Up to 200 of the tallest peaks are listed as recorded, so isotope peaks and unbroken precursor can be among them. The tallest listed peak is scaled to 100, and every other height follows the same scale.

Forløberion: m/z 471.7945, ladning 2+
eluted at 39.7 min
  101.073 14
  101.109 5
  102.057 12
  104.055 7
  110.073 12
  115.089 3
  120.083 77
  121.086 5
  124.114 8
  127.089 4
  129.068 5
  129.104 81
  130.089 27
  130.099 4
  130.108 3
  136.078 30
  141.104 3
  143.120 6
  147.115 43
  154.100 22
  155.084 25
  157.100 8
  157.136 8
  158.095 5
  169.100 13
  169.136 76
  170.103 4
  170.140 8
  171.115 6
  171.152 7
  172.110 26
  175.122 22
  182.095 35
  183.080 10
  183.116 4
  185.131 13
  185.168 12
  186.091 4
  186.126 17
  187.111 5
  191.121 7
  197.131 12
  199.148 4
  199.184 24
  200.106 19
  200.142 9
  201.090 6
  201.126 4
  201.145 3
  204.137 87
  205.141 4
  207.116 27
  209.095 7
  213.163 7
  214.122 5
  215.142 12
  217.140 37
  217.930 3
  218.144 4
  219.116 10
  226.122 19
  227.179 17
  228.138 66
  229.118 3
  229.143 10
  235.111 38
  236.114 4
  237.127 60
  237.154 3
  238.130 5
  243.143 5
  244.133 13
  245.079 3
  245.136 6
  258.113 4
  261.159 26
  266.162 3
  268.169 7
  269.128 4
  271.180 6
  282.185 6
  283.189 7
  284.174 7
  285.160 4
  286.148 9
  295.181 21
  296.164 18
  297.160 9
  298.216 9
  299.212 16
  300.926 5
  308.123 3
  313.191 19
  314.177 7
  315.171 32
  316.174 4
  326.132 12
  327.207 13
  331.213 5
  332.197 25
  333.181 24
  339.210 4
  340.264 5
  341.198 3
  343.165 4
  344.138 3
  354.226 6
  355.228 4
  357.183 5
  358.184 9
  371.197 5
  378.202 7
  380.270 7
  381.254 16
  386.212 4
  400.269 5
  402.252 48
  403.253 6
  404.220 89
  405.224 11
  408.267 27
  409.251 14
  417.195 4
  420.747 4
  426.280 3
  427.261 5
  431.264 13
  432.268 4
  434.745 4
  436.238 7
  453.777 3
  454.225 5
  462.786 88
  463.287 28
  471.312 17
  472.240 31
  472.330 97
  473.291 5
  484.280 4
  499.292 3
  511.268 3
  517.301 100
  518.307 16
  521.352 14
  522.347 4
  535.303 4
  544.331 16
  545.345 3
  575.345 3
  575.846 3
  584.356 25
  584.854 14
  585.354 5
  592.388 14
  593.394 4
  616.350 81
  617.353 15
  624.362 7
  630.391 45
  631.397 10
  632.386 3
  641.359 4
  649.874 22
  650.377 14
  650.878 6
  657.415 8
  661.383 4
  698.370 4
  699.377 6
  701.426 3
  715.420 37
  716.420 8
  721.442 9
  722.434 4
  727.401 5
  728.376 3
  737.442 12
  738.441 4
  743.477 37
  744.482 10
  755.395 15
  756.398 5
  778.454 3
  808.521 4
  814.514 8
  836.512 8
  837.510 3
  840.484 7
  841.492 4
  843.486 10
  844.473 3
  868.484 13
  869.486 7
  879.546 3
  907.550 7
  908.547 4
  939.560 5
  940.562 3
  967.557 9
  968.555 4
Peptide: QALLIAEGK - fairly high
Modifications: none | Elemental formula: C42H75N11O13 | Monoisotopic mass: 941.5546 Da | Matched intensity: 38% | Backbone bonds with an ion: 8 of 8 | Protein: MmcQ/YjbR family DNA-binding protein (CKN69_04065, A0A7Z8D024) | Residues the ladder does not order: none
Explained peaks: y_1+ +K = 147.115, y_2+ +G = 204.137, y_3+ +E = 333.181, y_4+ +A = 404.220, y_5+ +I = 517.301, y_6+ +L = 630.391, y_7+ +L = 743.477, y_8+ +A = 814.514, b_2+ +QA = 200.106, b_3+ +L = 313.191, b_4+ +L = 426.280, y_1-H2O+ = 129.104, y_1-NH3+ = 130.089, y_2-H2O+ = 186.126, y_2-NH3+ = 187.111, y_3-H2O+ = 315.171, y_4-H2O+ = 386.212, y_5-H2O+ = 499.292, b_2-H2O+ = 182.095, b_2-NH3+ = 183.080, b_3-H2O+ = 295.181, b_3-NH3+ = 296.164, b_4-H2O+ = 408.267, b_4-NH3+ = 409.251, b_5-H2O+ = 521.352, b_6-H2O+ = 592.388, b_8-H2O+ = 778.454, a_1+ = 101.073, a_2+ = 172.110, p-H2O++ = 462.786, int(AEG) = 258.113, int(ALL) = 298.216, int(IAE) = 314.177, int(LLI) = 340.264, int(IAEG) = 371.197, int(LIAE) = 427.261, imm K = 101.109, imm E = 102.057, y_1-H2O+ iso1 = 130.108, y_2+ iso1 = 205.141, y_3-H2O+ iso1 = 316.174, y_4+ iso1 = 405.224, p-H2O++ iso1 = 463.287, y_5+ iso1 = 518.307, b_6-H2O+ iso1 = 593.394, y_6+ iso1 = 631.397, y_7+ iso1 = 744.482
Another precursor seems to contribute: GGLVVDAGVR, 2+, precursor 471.78. Ions: y_1+ = 175.122, b_3+ = 228.138, b_4+ = 327.207, y_3+ = 331.213, y_4+ = 402.252, y_6+ = 616.350, y_7+ = 715.420

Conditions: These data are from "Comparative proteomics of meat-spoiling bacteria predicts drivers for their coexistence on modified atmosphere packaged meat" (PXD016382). Experimental condition: material: bacterial cells; medium: meat simulation medium; time: exponential growth phase. The protein sample was treated with trypsin for digestion. Instrument and fragmentation method: Q Exactive HF-X, HCD.